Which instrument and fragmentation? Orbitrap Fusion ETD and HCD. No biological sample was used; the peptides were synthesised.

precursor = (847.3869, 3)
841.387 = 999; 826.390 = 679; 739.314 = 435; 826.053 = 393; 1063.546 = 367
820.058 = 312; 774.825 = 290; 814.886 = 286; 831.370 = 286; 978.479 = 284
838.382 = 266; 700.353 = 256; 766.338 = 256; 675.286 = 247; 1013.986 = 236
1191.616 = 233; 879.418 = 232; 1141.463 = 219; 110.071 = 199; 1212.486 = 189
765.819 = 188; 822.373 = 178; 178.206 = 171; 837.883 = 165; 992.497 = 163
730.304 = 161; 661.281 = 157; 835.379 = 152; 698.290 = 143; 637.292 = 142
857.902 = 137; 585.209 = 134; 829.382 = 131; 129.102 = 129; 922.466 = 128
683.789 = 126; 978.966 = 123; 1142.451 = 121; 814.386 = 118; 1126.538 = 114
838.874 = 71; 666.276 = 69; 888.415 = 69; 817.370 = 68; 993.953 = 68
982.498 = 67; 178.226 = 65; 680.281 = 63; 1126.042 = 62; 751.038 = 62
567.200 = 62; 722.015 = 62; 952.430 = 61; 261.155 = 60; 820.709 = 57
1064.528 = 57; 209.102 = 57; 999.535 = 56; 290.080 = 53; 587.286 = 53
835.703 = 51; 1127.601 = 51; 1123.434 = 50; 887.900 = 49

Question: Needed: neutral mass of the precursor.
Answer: Subtract 1.00728 from the m/z and multiply the result by 3: 2539.139 Da.

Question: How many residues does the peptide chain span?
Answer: Peptide length = 22 residues.

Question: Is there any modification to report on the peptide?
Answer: Yes, record carbamidomethylation on C2 and oxidation on M19.

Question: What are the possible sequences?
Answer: EC(+57.02)SHALQAEDAHQALLETM(+15.99)QNK - 99%

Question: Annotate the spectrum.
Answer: 261.155 -> y2+ +NK, 637.292 -> y5+ +TM(+15.99)Q, 766.338 -> y6+ +E, 879.418 -> y7+ +L, 992.497 -> y8+ +L, 1063.546 -> y9+ +A, 1191.616 -> y10+ +Q, 700.353 -> y12++ +AH, 822.373 -> y14++ +ED, 857.902 -> y15++ +A, 978.479 -> y17++ +LQ, 1013.986 -> y18++ +A, 722.015 -> y19+++ +H, 1126.042 -> y20++ +S, 751.038 -> y20+++, 290.080 -> b2+ +EC(+57.02), 585.209 -> b5+ +SHA, 698.290 -> b6+ +L, 1141.463 -> b10+, 1212.486 -> b11+ +A, 675.286 -> b12++ +H, 739.314 -> b13++ +Q, 774.825 -> b14++ +A, 831.370 -> b15++ +L, 887.900 -> b16++ +L, 952.430 -> b17++ +E, 129.102 -> y1-H2O+, 999.535 -> y9-CH4SO+, 1127.601 -> y10-CH4SO+, 587.286 -> y10-H2O++, 567.200 -> b5-H2O+, 680.281 -> b6-H2O+, 1123.434 -> b10-H2O+, 666.276 -> b12-H2O++, 730.304 -> b13-H2O++, 765.819 -> b14-H2O++, 993.953 -> b18-H2O++, 826.053 -> precursor-CH4SO+++, 841.387 -> precursor-H2O+++, 209.102 -> int HA, 110.071 -> imm. H, 826.390 -> precursor-CH4SO+++ isotope, 888.415 -> b16++ isotope, 978.966 -> y17++ isotope, 1126.538 -> y20++ isotope, 1142.451 -> b10+ isotope